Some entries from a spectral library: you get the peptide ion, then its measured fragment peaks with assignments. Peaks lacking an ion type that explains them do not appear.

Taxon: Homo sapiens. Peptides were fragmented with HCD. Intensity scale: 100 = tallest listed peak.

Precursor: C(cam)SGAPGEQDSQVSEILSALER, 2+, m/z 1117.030
929.460(100) <y17^2+>
1017.555(31) <y9>
575.311(30) <y5>
1331.700(30) <y12>
305.090(26) <b3>
1446.725(24) <y13>
376.131(22) <b4>
527.210(21) <internal PGEQD>
348.131(10) <a4>
688.398(10) <y6>
1108.522(9) <precursor-17^2+>
412.181(8) <internal PGEQ>
1760.837(8) <y16>
920.957(7) <y17-17^2+>
175.118(6) <y1>
284.123(5) <internal PGE>
417.246(5) <y3>
Estimated probability: 99%

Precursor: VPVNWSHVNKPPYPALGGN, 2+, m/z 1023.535
885.448(100) <y9>
528.278(78) <y6>
1015.004(45) <precursor-17^2+>
1161.597(39) <b10>
1127.573(31) <y11>
1518.756(29) <b13>
759.903(23) <b13^2+>
197.128(17) <b2>
843.940(16) <b15^2+>
1033.513(15) <b9>
919.472(13) <b8>
900.481(13) <b16^2+>
1363.710(13) <y13>
1226.631(13) <y12>
1450.747(12) <y14>
973.995(12) <y18^2+>
169.134(11) <a2>
169.097(11) <internal PA>
479.272(11) <internal HVNK>
891.477(10) <b16-18^2+>
820.403(9) <b7>
110.072(9) <imm(H)>
965.475(9) <y18-17^2+>
1013.544(9) <y10>
691.341(8) <y7>
360.187(8) <y4>
410.244(8) <b4>
282.181(8) <internal PAL>
596.319(8) <b5>
Estimated probability: 99%